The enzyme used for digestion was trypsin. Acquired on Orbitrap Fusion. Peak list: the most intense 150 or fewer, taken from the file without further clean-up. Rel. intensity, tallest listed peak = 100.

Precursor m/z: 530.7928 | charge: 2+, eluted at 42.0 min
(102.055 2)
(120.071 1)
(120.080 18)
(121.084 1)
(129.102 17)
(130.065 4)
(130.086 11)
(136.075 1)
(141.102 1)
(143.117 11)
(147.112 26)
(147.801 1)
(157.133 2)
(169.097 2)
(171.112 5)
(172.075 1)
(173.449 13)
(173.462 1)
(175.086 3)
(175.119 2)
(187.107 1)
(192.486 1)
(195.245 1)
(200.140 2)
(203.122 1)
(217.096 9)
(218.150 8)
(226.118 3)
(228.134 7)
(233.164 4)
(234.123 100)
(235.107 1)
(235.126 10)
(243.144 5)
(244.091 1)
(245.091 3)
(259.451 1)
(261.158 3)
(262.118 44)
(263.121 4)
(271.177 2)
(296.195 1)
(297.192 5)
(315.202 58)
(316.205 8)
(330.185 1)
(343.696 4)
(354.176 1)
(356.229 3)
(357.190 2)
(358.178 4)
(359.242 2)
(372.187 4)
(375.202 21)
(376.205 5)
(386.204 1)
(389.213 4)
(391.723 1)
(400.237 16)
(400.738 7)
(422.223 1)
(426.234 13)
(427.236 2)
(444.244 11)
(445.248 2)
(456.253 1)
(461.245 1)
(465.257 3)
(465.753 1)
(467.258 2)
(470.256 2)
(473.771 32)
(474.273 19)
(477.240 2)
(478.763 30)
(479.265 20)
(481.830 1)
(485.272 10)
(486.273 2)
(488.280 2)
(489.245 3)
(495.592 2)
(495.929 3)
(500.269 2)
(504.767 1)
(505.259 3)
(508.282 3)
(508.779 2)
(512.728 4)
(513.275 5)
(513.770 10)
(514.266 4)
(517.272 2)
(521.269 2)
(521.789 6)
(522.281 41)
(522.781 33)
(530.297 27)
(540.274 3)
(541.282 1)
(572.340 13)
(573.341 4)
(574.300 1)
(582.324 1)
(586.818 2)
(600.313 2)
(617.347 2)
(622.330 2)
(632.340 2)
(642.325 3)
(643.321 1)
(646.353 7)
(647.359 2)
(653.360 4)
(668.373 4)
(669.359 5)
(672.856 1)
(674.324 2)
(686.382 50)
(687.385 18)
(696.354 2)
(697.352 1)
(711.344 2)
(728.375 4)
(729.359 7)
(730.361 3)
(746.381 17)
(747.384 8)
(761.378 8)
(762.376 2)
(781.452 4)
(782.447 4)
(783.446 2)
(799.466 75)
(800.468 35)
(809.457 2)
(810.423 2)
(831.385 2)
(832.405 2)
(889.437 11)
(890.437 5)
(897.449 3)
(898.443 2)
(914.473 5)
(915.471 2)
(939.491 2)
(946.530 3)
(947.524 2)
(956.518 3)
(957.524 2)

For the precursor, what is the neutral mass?
By the relation M = (m/z − 1.00728) × 2, M is 1059.571 Da.

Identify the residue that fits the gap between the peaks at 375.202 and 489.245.
It works out to 114.043, which fits asparagine (N) (residue mass 114.043).

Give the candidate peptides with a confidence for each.
NFLNKEPAK
Conf.: almost certain

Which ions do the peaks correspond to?
102.055 = imm(E), 120.080 = imm(F), 121.084 = imm(F) iso1, 129.102 = y1-H2O, 130.086 = y1-NH3, 141.102 = internal PA-CO, 147.112 = y1, 169.097 = internal PA, 200.140 = y2-H2O, 218.150 = y2, 228.134 = internal LN, 233.164 = internal FL-CO, 234.123 = a2, 235.126 = a2 iso1, 243.144 = internal NK, 245.091 = b2-NH3, 261.158 = internal FL, 262.118 = b2, 263.121 = b2 iso1, 297.192 = y3-H2O, 315.202 = y3, 316.205 = y3 iso1, 343.696 = y6++, 354.176 = internal NKE-H2O, 356.229 = internal LNK, 357.190 = b3-H2O, 358.178 = b3-NH3, 372.187 = internal NKE, 375.202 = b3, 376.205 = b3 iso1, 391.723 = y7-NH3++, 400.237 = y7++, 400.738 = y7++ iso1, 422.223 = b7++, 426.234 = y4-H2O, 427.236 = y4-H2O iso1, 444.244 = y4, 445.248 = y4 iso1, 465.257 = y8-NH3++, 473.771 = y8++, 474.273 = y8++ iso1, 485.272 = internal LNKE, 486.273 = internal LNKE iso1, 489.245 = b4, 521.789 = prec-H2O++, 522.281 = prec-NH3++, 522.781 = prec-NH3++ iso1, 572.340 = y5, 573.341 = y5 iso1, 600.313 = b5-NH3, 668.373 = y6-H2O, 669.359 = y6-NH3, 686.382 = y6, 687.385 = y6 iso1, 728.375 = b6-H2O, 729.359 = b6-NH3, 730.361 = b6-NH3 iso1, 746.381 = b6, 747.384 = b6 iso1, 781.452 = y7-H2O, 782.447 = y7-NH3, 783.446 = y7-NH3 iso1, 799.466 = y7, 800.468 = y7 iso1, 897.449 = b8-NH3, 914.473 = b8, 915.471 = b8 iso1, 946.530 = y8, 947.524 = y8 iso1

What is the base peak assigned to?
At m/z 234.123: a2, corresponding to the first 2 residues (NF), charge 1+, minus CO.